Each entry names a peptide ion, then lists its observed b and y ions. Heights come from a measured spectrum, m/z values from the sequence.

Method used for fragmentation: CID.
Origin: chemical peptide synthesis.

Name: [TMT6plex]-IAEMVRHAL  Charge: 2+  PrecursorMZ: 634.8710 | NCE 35
m_z=340.198; intensity=14; label=y3
m_z=343.254; intensity=22; label=b1
m_z=414.291; intensity=12; label=b2
m_z=428.229; intensity=2; label=y7++
m_z=463.747; intensity=3; label=y8++
m_z=465.276; intensity=47; label=b6++
m_z=496.299; intensity=9; label=y4
m_z=533.805; intensity=33; label=b7++
m_z=543.334; intensity=32; label=b3
m_z=569.324; intensity=100; label=b8++
m_z=595.367; intensity=10; label=y5
m_z=674.374; intensity=13; label=b4
m_z=726.408; intensity=26; label=y6
m_z=773.443; intensity=14; label=b5
m_z=855.451; intensity=13; label=y7
m_z=926.488; intensity=51; label=y8
m_z=929.544; intensity=20; label=b6

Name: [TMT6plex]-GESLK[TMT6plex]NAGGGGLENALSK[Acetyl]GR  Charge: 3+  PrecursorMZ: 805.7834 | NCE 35
m_z=232.140; intensity=2; label=y2
m_z=287.192; intensity=4; label=b1
m_z=301.685; intensity=2; label=y5++
m_z=402.246; intensity=8; label=y3
m_z=416.234; intensity=26; label=b2
m_z=458.746; intensity=1; label=y8++
m_z=487.308; intensity=32; label=b5++
m_z=489.278; intensity=27; label=y4
m_z=503.266; intensity=14; label=b3
m_z=515.288; intensity=2; label=y9++
m_z=543.799; intensity=6; label=y10++
m_z=544.329; intensity=83; label=b6++
m_z=572.309; intensity=2; label=y11++
m_z=579.848; intensity=43; label=b7++
m_z=600.820; intensity=2; label=y12++
m_z=602.362; intensity=23; label=y5
m_z=608.359; intensity=46; label=b8++
m_z=616.350; intensity=13; label=b4
m_z=629.331; intensity=4; label=y13++
m_z=636.869; intensity=34; label=b9++
m_z=664.849; intensity=3; label=y14++
m_z=665.380; intensity=39; label=b10++
m_z=673.399; intensity=21; label=y6
m_z=693.891; intensity=67; label=b11++
m_z=721.871; intensity=4; label=y15++
m_z=750.433; intensity=56; label=b12++
m_z=787.442; intensity=80; label=y7
m_z=814.954; intensity=55; label=b13++
m_z=871.976; intensity=93; label=b14++
m_z=900.500; intensity=29; label=y16++
m_z=907.494; intensity=100; label=b15++
m_z=916.485; intensity=32; label=y8
m_z=957.042; intensity=12; label=y17++
m_z=964.036; intensity=69; label=b16++
m_z=973.608; intensity=11; label=b5
m_z=1000.558; intensity=40; label=y18++
m_z=1007.552; intensity=27; label=b17++
m_z=1029.569; intensity=13; label=y9
m_z=1065.079; intensity=7; label=y19++
m_z=1086.590; intensity=19; label=y10
m_z=1087.651; intensity=12; label=b6
m_z=1092.605; intensity=12; label=b18++
m_z=1121.116; intensity=78; label=b19++
m_z=1143.612; intensity=23; label=y11
m_z=1158.688; intensity=6; label=b7
m_z=1200.633; intensity=26; label=y12
m_z=1215.710; intensity=4; label=b8
m_z=1257.655; intensity=50; label=y13
m_z=1272.731; intensity=2; label=b9
m_z=1328.692; intensity=24; label=y14
m_z=1329.753; intensity=13; label=b10
m_z=1386.774; intensity=2; label=b11
m_z=1442.735; intensity=20; label=y15
m_z=1499.858; intensity=2; label=b12
m_z=1628.901; intensity=2; label=b13

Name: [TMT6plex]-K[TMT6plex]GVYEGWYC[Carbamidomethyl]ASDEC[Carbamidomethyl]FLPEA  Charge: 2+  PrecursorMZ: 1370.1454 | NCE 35
m_z=587.428; intensity=3; label=b1
m_z=644.450; intensity=1; label=b2
m_z=743.518; intensity=4; label=b3
m_z=801.413; intensity=5; label=b9++
m_z=836.932; intensity=6; label=b10++
m_z=880.448; intensity=4; label=b11++
m_z=906.581; intensity=5; label=b4
m_z=937.961; intensity=42; label=b12++
m_z=1002.482; intensity=18; label=b13++
m_z=1035.624; intensity=11; label=b5
m_z=1067.435; intensity=1; label=y9
m_z=1082.498; intensity=37; label=b14++
m_z=1092.645; intensity=4; label=b6
m_z=1138.472; intensity=1; label=y10
m_z=1156.032; intensity=100; label=b15++
m_z=1212.574; intensity=80; label=b16++
m_z=1261.100; intensity=3; label=b17++
m_z=1278.725; intensity=8; label=b7
m_z=1298.503; intensity=1; label=y11
m_z=1325.622; intensity=18; label=b18++
m_z=1441.788; intensity=9; label=b8
m_z=1601.819; intensity=2; label=b9
m_z=1672.856; intensity=4; label=b10
m_z=1759.888; intensity=2; label=b11
m_z=1874.915; intensity=6; label=b12

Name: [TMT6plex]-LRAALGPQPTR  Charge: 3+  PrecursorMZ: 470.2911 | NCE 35
m_z=175.119; intensity=15; label=y1
m_z=250.181; intensity=8; label=b2++
m_z=251.143; intensity=2; label=y4++
m_z=285.700; intensity=2; label=b3++
m_z=299.669; intensity=10; label=y5++
m_z=321.218; intensity=5; label=b4++
m_z=328.180; intensity=5; label=y6++
m_z=343.254; intensity=2; label=b1
m_z=373.219; intensity=31; label=y3
m_z=377.760; intensity=7; label=b5++
m_z=384.722; intensity=1; label=y7++
m_z=406.271; intensity=24; label=b6++
m_z=454.798; intensity=7; label=b7++
m_z=455.759; intensity=37; label=y9++
m_z=499.355; intensity=1; label=b2
m_z=501.278; intensity=4; label=y4
m_z=518.827; intensity=100; label=b8++
m_z=567.353; intensity=4; label=b9++
m_z=598.331; intensity=18; label=y5
m_z=617.877; intensity=47; label=b10++
m_z=641.430; intensity=3; label=b4
m_z=655.352; intensity=23; label=y6
m_z=754.514; intensity=2; label=b5
m_z=768.436; intensity=5; label=y7
m_z=811.535; intensity=3; label=b6
m_z=839.473; intensity=2; label=y8
m_z=910.510; intensity=2; label=y9
m_z=1036.646; intensity=3; label=b8

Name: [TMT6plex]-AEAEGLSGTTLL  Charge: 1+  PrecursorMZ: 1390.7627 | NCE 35
m_z=430.250; intensity=8; label=b2
m_z=501.287; intensity=9; label=b3
m_z=630.330; intensity=31; label=b4
m_z=687.351; intensity=28; label=b5
m_z=800.435; intensity=43; label=b6
m_z=887.467; intensity=33; label=b7
m_z=890.483; intensity=1; label=y9
m_z=944.489; intensity=16; label=b8
m_z=961.520; intensity=1; label=y10
m_z=1045.536; intensity=41; label=b9
m_z=1146.584; intensity=58; label=b10
m_z=1259.668; intensity=100; label=b11

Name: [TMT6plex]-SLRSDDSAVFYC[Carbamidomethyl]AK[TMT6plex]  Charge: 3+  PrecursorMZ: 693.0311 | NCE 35
m_z=376.276; intensity=23; label=y1
m_z=385.707; intensity=8; label=y4++
m_z=394.727; intensity=27; label=b5++
m_z=430.286; intensity=8; label=b2
m_z=447.313; intensity=50; label=y2
m_z=452.240; intensity=100; label=b6++
m_z=459.241; intensity=8; label=y5++
m_z=495.756; intensity=12; label=b7++
m_z=531.275; intensity=23; label=b8++
m_z=580.809; intensity=62; label=b9++
m_z=586.387; intensity=4; label=b3
m_z=587.810; intensity=4; label=y8++
m_z=607.344; intensity=65; label=y3
m_z=645.323; intensity=15; label=y9++
m_z=654.343; intensity=58; label=b10++
m_z=673.419; intensity=12; label=b4
m_z=735.875; intensity=46; label=b11++
m_z=746.353; intensity=4; label=y11++
m_z=770.407; intensity=62; label=y4
m_z=788.446; intensity=8; label=b5
m_z=815.890; intensity=19; label=b12++
m_z=851.409; intensity=8; label=b13++
m_z=903.473; intensity=8; label=b6
m_z=917.475; intensity=42; label=y5
m_z=1016.544; intensity=4; label=y6
m_z=1061.542; intensity=8; label=b8
m_z=1160.611; intensity=19; label=b9
m_z=1174.613; intensity=23; label=y8
m_z=1289.640; intensity=12; label=y9
m_z=1307.679; intensity=8; label=b10